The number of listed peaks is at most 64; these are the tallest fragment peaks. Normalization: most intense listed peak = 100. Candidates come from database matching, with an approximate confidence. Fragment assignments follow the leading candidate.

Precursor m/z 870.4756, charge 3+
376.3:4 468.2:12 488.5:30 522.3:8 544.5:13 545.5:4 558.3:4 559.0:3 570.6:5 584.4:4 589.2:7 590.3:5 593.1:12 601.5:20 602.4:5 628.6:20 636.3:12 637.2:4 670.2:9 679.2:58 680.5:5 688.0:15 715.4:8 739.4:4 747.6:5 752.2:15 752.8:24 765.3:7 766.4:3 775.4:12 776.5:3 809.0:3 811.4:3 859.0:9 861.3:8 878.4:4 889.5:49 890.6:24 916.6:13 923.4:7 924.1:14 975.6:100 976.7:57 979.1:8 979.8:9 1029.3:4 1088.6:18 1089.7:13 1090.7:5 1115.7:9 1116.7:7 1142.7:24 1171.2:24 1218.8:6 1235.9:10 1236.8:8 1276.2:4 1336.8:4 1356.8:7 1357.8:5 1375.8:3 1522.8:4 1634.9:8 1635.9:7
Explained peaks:
y4	522.3
y5	636.3
y6	765.3
y7	878.4
y8	975.6
y8²⁺	488.5
y9	1088.6
y10	1235.9
y11	1336.8
y15²⁺	861.3
b4	775.4
b5	889.5
b7	1115.7
b10²⁺	688.0
b12	1634.9
b10-H2O	1356.8
b10-H2O²⁺	679.2
b12-H2O²⁺	809.0
y5+i	637.2
y6+i	766.4
b4+i	776.5
b5+i	890.6
y8+i	976.7
y9+i	1089.7
b7+i	1116.7
y10+i	1236.8
b10-H2O+i	1357.8
b12+i	1635.9
Proposed sequence: (tmt)-LFVWNPESATFLPLENPLHR
Reliability: high, 99%
Lower-ranked matches: -
Calculated mass: 2608.4005 Da
Error: +1.7 ppm
Share of listed intensity explained: 60%
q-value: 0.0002
Protein: Ion-transporting P-type ATPase (PAPYR_4941, A0ABQ8UL26)
Position in protein: 85-104
Neutral mass: 2608.405 Da
Order not shown by the fragments: L1-W4, P6-E7, S8-A9, P17-R20

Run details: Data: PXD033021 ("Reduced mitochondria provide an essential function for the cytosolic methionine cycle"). This sample is of Paratrimastix pyriformis origin. Digest: trypsin. Instrument used: Orbitrap Fusion. Fragmentation used: CID. Fragment masses are of low resolution, good to about 0.5 m/z.